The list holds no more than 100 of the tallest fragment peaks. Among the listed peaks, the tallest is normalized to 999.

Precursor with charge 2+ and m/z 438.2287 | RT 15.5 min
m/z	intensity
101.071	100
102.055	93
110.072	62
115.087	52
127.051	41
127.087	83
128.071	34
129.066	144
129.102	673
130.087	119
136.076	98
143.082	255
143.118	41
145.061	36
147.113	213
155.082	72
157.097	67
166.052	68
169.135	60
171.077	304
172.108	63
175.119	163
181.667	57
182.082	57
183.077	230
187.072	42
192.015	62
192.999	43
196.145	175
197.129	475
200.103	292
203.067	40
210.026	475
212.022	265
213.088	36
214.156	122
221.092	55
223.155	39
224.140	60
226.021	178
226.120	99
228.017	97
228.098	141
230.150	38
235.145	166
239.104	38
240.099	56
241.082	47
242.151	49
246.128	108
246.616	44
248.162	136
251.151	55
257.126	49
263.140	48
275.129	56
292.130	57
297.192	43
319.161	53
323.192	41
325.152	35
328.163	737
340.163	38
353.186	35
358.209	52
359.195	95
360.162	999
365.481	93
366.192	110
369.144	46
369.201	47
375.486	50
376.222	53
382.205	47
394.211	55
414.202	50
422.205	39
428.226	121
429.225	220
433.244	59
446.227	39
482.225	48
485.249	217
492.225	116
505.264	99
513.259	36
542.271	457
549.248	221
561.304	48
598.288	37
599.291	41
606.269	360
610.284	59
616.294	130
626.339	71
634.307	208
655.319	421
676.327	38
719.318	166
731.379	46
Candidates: {"QIEEQTK": 0.90}
Formula: C36H62N10O15
Theoretical neutral mass: 874.4396 Da
Share of listed intensity explained: 20%
Protein match: Moesin (MSN, P26038)
Neutral mass: 874.443 Da
Annotated peaks: 147.113 is y1 | 248.162 is y2 | 376.222 is y3 | 505.264 is y4 | 634.307 is y5 | 242.151 is b2 | 129.102 is y1-H2O | 130.087 is y1-NH3 | 230.150 is y2-H2O | 358.209 is y3-H2O | 359.195 is y3-NH3 | 616.294 is y5-H2O | 224.140 is b2-H2O | 353.186 is b3-H2O | 482.225 is b4-H2O | 610.284 is b5-H2O | 101.071 is a1 | 214.156 is a2 | 429.225 is precursor-H2O++ | 102.055 is imm E

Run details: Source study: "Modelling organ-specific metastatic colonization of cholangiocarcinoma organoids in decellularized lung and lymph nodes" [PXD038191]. The biological material was derived from Homo sapiens. Protease for the digest: trypsin. Peptides were fragmented with HCD and the spectra were recorded on Orbitrap Fusion Lumos.